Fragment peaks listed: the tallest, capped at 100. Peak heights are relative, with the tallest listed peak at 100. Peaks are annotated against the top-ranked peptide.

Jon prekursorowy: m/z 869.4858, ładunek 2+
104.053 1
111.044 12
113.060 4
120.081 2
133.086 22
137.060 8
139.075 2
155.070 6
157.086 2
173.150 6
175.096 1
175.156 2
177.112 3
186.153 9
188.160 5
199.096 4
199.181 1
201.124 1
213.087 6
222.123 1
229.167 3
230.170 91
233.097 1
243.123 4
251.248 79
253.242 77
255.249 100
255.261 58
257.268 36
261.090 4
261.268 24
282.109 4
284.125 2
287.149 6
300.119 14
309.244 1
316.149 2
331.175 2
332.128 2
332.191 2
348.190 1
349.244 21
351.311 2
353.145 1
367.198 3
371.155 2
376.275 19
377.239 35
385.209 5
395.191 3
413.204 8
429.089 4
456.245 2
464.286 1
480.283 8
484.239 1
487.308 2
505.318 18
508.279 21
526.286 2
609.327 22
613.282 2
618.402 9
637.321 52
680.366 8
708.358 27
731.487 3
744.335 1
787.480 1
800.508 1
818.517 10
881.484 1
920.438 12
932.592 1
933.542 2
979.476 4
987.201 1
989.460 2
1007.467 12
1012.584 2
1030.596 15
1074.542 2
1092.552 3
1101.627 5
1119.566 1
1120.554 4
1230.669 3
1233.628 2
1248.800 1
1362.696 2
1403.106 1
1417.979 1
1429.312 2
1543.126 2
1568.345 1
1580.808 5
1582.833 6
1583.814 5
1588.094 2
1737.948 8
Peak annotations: 376.275 is y1 +K[TMT6plex]; 505.318 is y2 +E; 618.402 is y3 +I; 731.487 is y4 +L; 818.517 is y5 +S; 933.542 is y6 +D; 1030.596 is y7 +P; 1101.627 is y8 +A; 1230.669 is y9 +E; 377.239 is b1 +[TMT6plex]-F; 508.279 is b2 +M; 637.321 is b3 +E; 708.358 is b4 +A; 920.438 is b6 +PD; 1007.467 is b7 +S; 1120.554 is b8 +L; 1233.628 is b9 +I; 487.308 is y2-H2O; 800.508 is y5-H2O; 1012.584 is y7-H2O; 989.460 is b7-H2O; 349.244 is a1; 480.283 is a2; 609.327 is a3; 680.366 is a4; 979.476 is a7; 1092.552 is a8; 1737.948 is parent; 282.109 is internal-PDS-H2O; 284.125 is internal-APD; 300.119 is internal-PDS; 316.149 is internal-DSL; 332.128 is internal-MEA; 371.155 is internal-APDS; 413.204 is internal-PDSL; 526.286 is internal-PDSLI; 104.053 is immonium M; 120.081 is immonium F; 230.170 is whole tag
Putative IDs:
1) [TMT6plex]-FMEAPDSLIEK[TMT6plex] | 0.90
Mods: a TMT 6/10/11-plex tag on the N-terminus and a TMT 6/10/11-plex tag on K11 | Calculated mass: 1736.9425 Da | Intensity explained: 45% | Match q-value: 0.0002 | Species: Cyprinodon variegatus | Neutral mass: 1736.957 Da | Order not fixed by the main ion series: none

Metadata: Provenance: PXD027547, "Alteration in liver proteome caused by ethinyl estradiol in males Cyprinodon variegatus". Taxon: Cyprinodon variegatus. Sample details: run type: fraction series; material: liver; sex: male; TMT mix: 5 ethinyl estradiol 100 ng/L pools and 5 solvent control (DMSO) pools; time: 7 days exposure. The digest was prepared with trypsin. Acquired on LTQ Orbitrap Elite.